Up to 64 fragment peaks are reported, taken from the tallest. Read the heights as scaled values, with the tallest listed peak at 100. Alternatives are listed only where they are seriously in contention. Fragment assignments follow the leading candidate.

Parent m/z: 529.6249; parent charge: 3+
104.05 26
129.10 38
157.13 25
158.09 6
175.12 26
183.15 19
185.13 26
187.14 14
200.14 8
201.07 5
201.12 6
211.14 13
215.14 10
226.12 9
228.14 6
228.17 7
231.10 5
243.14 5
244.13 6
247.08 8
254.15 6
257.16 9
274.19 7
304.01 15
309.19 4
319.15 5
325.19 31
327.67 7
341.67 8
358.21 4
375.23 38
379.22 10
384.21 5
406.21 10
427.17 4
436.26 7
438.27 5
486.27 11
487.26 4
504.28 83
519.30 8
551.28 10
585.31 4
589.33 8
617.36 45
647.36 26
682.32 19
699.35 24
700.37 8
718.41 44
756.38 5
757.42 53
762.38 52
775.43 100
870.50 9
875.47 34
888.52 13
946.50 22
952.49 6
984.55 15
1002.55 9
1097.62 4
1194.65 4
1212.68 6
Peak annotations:
  104.05 M immonium
  158.09 y(1)-NH3
  175.12 y(1)
  183.15 internal PL-CO
  187.14 internal TI-CO
  200.14 internal LN-CO
  201.12 internal TV
  211.14 internal PL
  215.14 internal TI
  228.14 internal LN
  231.10 internal ET
  243.14 internal IE
  244.13 y(4)-NH3(2+)
  247.08 b(2)
  257.16 y(2)-NH3
  274.19 y(2)
  309.19 y(5)(2+)
  325.19 internal PLN
  341.67 b(6)-NH3(2+)
  358.21 y(3)-NH3
  375.23 y(3)
  379.22 y(7)-H2O(2+)
  438.27 internal PLNI
  486.27 y(4)-H2O
  504.28 y(4)
  585.31 b(5)
  617.36 y(5)
  682.32 b(6)-NH3
  699.35 b(6)
  718.41 y(6)
  757.42 y(7)-H2O
  775.43 y(7)
  870.50 y(8)-H2O
  888.52 y(8)
  952.49 b(9)-H2O
  984.55 y(9)-H2O
  1002.55 y(9)
  1097.62 y(10)-H2O
Call: MDKPLNIGTIETVR - 99%
PTMs: none | Error: +1.9 ppm | Matched intensity: 67% | Bond coverage: 10 of 13
Looks chimeric with: IAIDGALC[Carbamidomethyl]VK, 2+, precursor 530.30. Ions: b(2) 185.13, y(3) 406.21, y(4) 519.30, y(6) 647.36, y(7) 762.38, y(8) 875.47, y(9) 946.50

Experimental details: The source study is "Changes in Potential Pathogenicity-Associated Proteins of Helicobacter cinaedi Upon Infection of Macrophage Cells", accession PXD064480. The sample comes from Helicobacter cinaedi CCUG 18818 = ATCC BAA-847. The protease used was trypsin. The peptides were measured on Q Exactive HF.